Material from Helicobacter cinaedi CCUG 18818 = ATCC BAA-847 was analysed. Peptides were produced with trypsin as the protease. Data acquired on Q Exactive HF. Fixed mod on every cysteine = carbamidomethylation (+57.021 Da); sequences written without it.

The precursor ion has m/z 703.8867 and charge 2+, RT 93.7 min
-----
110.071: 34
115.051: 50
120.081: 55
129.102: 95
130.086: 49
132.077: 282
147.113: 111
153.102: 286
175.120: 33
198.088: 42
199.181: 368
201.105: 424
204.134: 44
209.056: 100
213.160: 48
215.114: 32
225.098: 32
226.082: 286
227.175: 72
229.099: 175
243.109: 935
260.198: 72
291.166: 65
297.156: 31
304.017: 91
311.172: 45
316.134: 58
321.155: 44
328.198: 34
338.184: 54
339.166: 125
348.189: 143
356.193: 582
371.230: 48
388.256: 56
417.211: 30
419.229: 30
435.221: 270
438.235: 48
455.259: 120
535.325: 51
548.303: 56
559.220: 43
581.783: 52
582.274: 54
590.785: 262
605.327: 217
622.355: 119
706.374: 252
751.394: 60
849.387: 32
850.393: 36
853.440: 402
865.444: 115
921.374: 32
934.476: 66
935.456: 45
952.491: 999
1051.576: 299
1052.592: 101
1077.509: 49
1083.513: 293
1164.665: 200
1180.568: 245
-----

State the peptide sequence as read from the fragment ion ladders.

Neutral mass 1405.759 Da (precursor m/z 703.8867, 2+).

Reading from the C-terminal end, the y series starts at water plus a proton (19.018):
y1 147.113: +128.095 = K
y2 204.134: +57.021 = G
y3 291.166: +87.032 = S
y4 348.189: +57.023 = G
y5 435.221: +87.032 = S
y6 548.303: +113.082 = L/I
y7 605.327: +57.024 = G
y8 706.374: +101.047 = T
y9 853.440: +147.066 = F
y11 1051.576: +198.136 = possibly V + V
y12 1164.665: +113.089 = L/I
Delta (MH+ - last y): 242.10 = a gap, perhaps N + Q

From the N-terminus, the b series, with one proton (1.007) as its origin:
b2 243.109: +242.102 = a gap, perhaps N + Q
b3 356.193: +113.084 = L/I
b4 455.259: +99.066 = V

Across the two ladders, b 455.259 to the complement of y 853.440: 99.07 = V

From these steps alone: {242.102}LVVFTGLSGSGK. Read L as L or I.

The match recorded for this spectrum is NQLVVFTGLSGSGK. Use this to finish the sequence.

242.102: NQ, 242.102 by calculation
The whole peptide comes to 1405.757 Da, against 1405.759 measured.

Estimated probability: 99%
Peak annotations: Imm-F (120.08), y1-H2O (129.10), y1-NH3 (130.09), y1 (147.11), y2 (204.13), int(LV) (213.16), a2 (215.11), b2-H2O (225.10), b2-NH3 (226.08), b2 (243.11), y3 (291.17), a3 (328.20), b3-H2O (338.18), b3-NH3 (339.17), y4 (348.19), b3 (356.19), y5-H2O (417.21), int(FTGL) (419.23), y5 (435.22), b4-NH3 (438.24), b4 (455.26), y6 (548.30), y7 (605.33), y8 (706.37), y9 (853.44), y11 (1051.58), y12 (1164.67)
Probable co-eluting peptide: LIPMSNESFQLK [z=2] - b2 (227.18), y2 (260.20), y3 (388.26), y4 (535.33), y5 (622.36), y6 (751.39), y7 (865.44), y9 (1083.51), y10 (1180.57)